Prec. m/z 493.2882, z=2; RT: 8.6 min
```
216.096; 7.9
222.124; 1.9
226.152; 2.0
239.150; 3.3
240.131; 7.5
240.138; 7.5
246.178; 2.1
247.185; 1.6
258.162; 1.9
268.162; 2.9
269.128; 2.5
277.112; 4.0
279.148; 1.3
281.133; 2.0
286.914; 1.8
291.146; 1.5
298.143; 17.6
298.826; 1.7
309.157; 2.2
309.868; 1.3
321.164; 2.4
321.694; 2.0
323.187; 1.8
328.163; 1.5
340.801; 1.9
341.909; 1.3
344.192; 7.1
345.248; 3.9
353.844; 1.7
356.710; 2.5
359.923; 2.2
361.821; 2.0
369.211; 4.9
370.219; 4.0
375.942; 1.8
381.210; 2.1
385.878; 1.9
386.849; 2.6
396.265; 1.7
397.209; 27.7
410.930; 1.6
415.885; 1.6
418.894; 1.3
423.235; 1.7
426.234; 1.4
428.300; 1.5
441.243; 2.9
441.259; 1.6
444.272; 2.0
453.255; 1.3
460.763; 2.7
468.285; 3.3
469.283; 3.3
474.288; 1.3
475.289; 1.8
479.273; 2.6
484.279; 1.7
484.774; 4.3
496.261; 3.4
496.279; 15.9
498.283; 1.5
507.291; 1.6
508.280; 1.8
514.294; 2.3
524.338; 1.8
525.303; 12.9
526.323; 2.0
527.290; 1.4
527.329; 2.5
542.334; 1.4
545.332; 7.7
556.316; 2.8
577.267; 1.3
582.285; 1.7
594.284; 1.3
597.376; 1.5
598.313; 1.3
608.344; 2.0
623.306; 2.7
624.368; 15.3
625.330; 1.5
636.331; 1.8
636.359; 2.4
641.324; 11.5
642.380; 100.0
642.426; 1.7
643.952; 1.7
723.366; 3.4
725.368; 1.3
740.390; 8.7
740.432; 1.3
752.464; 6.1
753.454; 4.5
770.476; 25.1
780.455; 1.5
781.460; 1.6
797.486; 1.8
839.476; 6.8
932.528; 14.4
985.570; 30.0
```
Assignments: y2 at 246.178, y3 at 345.248, y4 at 474.288, y5 at 545.332, y6 at 642.380, y6++ at 321.694, y7 at 770.476, b2 at 216.096, b3 at 344.192, b4 at 441.243, b6 at 641.324, b6++ at 321.164, b7 at 740.390, y6-H2O at 624.368, y7-H2O at 752.464, y7-NH3 at 753.454, y8-NH3++ at 441.259, b4-H2O at 423.235, b6-H2O at 623.306, b7-NH3 at 723.366, precursor-H2O++ at 484.279, precursor-NH3++ at 484.774, precursor at 985.570, int(KP) at 226.152, int(PAEV) at 397.209, int(KPAE) at 426.234
Top hit: SQKPAEVVK [99%]
Modifications: none
Molecular formula: C43H76N12O14
Monoisotopic mass: 984.5604 Da
Share of listed intensity explained: 57%
Cleavages seen: 6 of 8
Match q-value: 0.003
Species: Brucella abortus
Neutral mass: 984.562 Da
Termini: one end was not made by the enzyme
Order not shown by the fragments: S1-Q2, V8-K9

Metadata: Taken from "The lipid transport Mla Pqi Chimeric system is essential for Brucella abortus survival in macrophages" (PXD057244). Source species: Brucella abortus. The sample: material: cell lysate; extract: Strep-tag affinity pull-down of MpcA (MagStrep XT beads). Cleavage enzyme: trypsin. The peptides were measured on timsTOF Pro.